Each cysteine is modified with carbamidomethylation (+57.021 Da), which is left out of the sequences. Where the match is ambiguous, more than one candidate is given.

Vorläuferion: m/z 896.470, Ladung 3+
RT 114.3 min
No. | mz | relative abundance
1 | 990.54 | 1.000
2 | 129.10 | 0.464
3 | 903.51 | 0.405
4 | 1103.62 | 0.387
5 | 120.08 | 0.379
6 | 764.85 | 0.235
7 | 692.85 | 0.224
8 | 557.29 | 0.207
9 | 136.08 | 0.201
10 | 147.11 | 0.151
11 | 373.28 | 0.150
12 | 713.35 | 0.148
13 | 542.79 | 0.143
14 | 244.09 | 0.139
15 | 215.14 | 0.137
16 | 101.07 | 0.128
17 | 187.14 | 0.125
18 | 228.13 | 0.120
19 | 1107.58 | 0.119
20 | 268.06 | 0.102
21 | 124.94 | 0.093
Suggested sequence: LTNEVIDKENLDAEISSLNSEILK
Confidence: highly likely
Other candidates: -
PTMs: none; Chemical formula: C115H195N29O44; Theoretical neutral mass: 2686.3913 Da; Protein match: HAUS augmin-like complex subunit 3 (Haus3, Q8QZX2); Protein's organism: Mus musculus; Neutral mass: 2686.388 Da
Ion assignments: {"y9": 990.54, "y1-H2O": 129.10, "y8": 903.51, "y10": 1103.62, "b12²⁺": 692.85, "b5": 557.29, "y1": 147.11, "y3": 373.28, "int. NE": 244.09, "b2": 215.14, "y3²⁺": 187.14, "int. NL": 228.13}

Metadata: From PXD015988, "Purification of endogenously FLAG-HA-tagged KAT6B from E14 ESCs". Organism: Mus musculus. Experimental condition: strain: E14 embryonic stem cells; material: nuclear extract; genotype: endogenous N-terminal FLAG-HA-tagged Kat6b; treatment: FLAG affinity purification, bait KAT6B; extract: anti-FLAG pull-down eluate, in-gel trypsin digest. Digestion of the proteins employed trypsin. For these measurements the instrument was Orbitrap Fusion Lumos and fragmentation was done by HCD.